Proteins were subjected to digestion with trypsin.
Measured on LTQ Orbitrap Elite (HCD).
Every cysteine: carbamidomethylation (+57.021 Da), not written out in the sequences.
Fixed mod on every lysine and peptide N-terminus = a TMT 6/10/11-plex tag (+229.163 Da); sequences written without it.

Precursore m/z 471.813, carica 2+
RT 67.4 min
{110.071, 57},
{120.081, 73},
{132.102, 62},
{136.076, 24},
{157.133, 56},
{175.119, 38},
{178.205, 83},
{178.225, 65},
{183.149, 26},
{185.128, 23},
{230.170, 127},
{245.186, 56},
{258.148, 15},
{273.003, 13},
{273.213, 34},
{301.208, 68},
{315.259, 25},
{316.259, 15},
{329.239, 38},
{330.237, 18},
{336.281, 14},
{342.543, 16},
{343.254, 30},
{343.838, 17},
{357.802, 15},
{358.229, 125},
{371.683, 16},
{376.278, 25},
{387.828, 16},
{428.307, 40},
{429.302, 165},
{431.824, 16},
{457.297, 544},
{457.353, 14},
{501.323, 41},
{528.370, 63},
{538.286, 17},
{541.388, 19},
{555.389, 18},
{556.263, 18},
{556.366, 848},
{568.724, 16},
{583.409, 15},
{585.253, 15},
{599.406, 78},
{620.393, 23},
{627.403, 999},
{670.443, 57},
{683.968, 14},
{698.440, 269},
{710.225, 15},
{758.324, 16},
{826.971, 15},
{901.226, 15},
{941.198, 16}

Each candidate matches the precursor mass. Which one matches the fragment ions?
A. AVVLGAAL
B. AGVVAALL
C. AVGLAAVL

B, sequence AGVVAALL.

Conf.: near certain, 99%
Annotated peaks: y1 = 132.102 | int AL-CO = 157.133 | int AL = 185.128 | intact tag = 230.170 | y2 = 245.186 | a1 = 273.213 | b1 = 301.208 | a2 = 330.237 | b2 = 358.229 | a3 = 429.302 | b3 = 457.297 | a4 = 528.370 | b4 = 556.366 | a5 = 599.406 | b5 = 627.403 | a6 = 670.443 | b6 = 698.440